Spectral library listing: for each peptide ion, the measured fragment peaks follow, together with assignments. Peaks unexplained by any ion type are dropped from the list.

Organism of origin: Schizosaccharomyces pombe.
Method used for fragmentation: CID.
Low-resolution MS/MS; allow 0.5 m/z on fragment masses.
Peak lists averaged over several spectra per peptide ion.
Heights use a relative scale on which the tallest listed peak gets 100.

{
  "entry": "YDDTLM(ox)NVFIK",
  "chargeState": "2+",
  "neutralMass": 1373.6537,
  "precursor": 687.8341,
  "msms": [[279.10, 13, "b2"], [394.10, 14, "b3"], [407.30, 60, "y3"], [477.10, 14, "b4-H2O"], [495.30, 11, "b4"], [506.40, 11, "y4"], [608.40, 25, "b5"], [620.40, 45, "y5"], [621.40, 11, "y5 isotope"], [679.10, 100, "prec-H2O^2"], [737.20, 15, "b6-H2O"], [767.40, 57, "y6"], [768.60, 18, "y6 isotope"], [880.40, 35, "y7"], [950.40, 15, "b8-H2O"], [951.30, 21, "b8-NH3"], [952.20, 11, "b8-NH3 isotope"], [968.40, 25, "b8"], [1096.50, 48, "y9"], [1115.50, 17, "b9"], [1210.50, 19, "b10-H2O"], [1211.60, 22, "y10"], [1212.60, 13, "y10 isotope"], [1228.40, 40, "b10"], [1229.60, 19, "b10 isotope"]]
}
Estimated probability: 0.99

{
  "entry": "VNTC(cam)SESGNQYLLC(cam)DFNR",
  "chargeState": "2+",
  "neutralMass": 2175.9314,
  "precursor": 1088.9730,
  "msms": [[436.20, 16, "y3"], [551.40, 21, "y4"], [552.30, 7, "y4 isotope"], [673.30, 8, "b6-H2O"], [694.20, 6, "y5-NH3"], [711.30, 83, "y5"], [712.30, 19, "y5 isotope"], [824.30, 100, "y6"], [825.40, 25, "y6 isotope"], [931.40, 8, "b9-H2O"], [932.10, 14, "y15^2"], [937.50, 57, "y7"], [949.20, 7, "b9"], [982.60, 27, "y16^2"], [1059.30, 17, "b10-H2O"], [1223.60, 14, "b11-NH3"], [1228.70, 11, "y9"], [1240.40, 13, "b11"], [1241.60, 7, "b11 isotope"], [1335.60, 16, "b12-H2O"], [1336.50, 30, "b12-NH3"], [1337.50, 10, "b12-NH3 isotope"], [1353.60, 21, "b12"], [1354.40, 10, "b12 isotope"], [1399.50, 27, "y11"], [1400.60, 13, "y11 isotope"], [1448.60, 20, "b13-H2O"], [1449.60, 27, "b13-NH3"], [1450.50, 14, "b13-NH3 isotope"], [1466.70, 9, "b13"], [1486.50, 34, "y12"], [1487.60, 18, "y12 isotope"], [1608.70, 12, "b14-H2O"], [1702.60, 12, "y14"], [1985.80, 6, "b17-NH3"]]
}
Estimated probability: 0.99